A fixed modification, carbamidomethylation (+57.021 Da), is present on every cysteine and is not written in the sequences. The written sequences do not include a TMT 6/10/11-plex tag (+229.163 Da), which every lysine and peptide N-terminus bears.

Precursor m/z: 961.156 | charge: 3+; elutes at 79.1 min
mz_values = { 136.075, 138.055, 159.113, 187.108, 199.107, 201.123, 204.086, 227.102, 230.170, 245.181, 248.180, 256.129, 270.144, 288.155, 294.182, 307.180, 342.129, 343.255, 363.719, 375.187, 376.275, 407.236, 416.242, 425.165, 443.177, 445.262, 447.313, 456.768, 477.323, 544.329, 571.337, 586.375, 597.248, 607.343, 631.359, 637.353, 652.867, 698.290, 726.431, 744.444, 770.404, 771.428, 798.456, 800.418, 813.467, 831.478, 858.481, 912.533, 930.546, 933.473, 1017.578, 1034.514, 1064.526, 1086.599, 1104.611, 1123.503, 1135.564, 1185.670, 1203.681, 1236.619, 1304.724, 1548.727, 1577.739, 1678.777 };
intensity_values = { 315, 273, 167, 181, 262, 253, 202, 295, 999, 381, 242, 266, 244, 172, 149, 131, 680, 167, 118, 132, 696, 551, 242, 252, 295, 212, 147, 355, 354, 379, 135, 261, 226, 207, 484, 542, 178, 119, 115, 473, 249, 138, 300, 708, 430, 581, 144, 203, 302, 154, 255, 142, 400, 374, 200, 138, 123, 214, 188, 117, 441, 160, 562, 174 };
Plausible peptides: {"SQVSLSVSSVTPEDTATYYCTK": 0.99}
PTMs: only the fixed ones; Molecular formula: C119[13C]8H203N27[15N]2O44S; Calculated monoisotopic mass: 2880.4469 Da; Bonds covered: 17 of 21; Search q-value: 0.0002; Organism: Bos taurus; Measured neutral mass: 2880.446 Da; Order not fixed by the main ion series: S1-Q2, P12-D14, T17-Y18
Marked peaks:
immonium Y: 136.075
VS-CO internal: 159.113
VS internal: 187.108
TP internal: 199.107
SL internal: 201.123
PE internal: 227.102
cleaved tag: 230.170
SLS-H2O internal: 270.144
SLS internal: 288.155
PED internal: 342.129
SSVT internal: 375.187
y1: 376.275
TPED internal: 443.177
b2: 445.262
y2: 477.323
b3: 544.329
b4: 631.359
y3: 637.353
b5-H2O: 726.431
b5: 744.444
y4: 800.418
b6-H2O: 813.467
b6: 831.478
b7-H2O: 912.533
b7: 930.546
b8: 1017.578
y6: 1064.526
b9-H2O: 1086.599
b9: 1104.611
y7: 1135.564
b10-H2O: 1185.670
b10: 1203.681
y8: 1236.619
b11: 1304.724
y11: 1577.739
y12: 1678.777

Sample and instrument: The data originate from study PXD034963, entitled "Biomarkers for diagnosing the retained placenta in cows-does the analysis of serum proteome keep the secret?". The sample material stems from Bos taurus. The study asked whether the serum proteome of dairy cows reveals biomarkers of retained placenta. Serum collected 12-24 h after calving from 9 cows with retained placenta and 6 with physiologic puerperium was compared by TMT-labelled LC-MS/MS, with each run holding five samples plus a pooled internal standard. The sample: material: serum; time: 12-24 h after calving; mixed groups: retained placenta and physiologic puerperium samples plus pooled internal standard. The proteins had been digested by trypsin. Instrument | Q Exactive.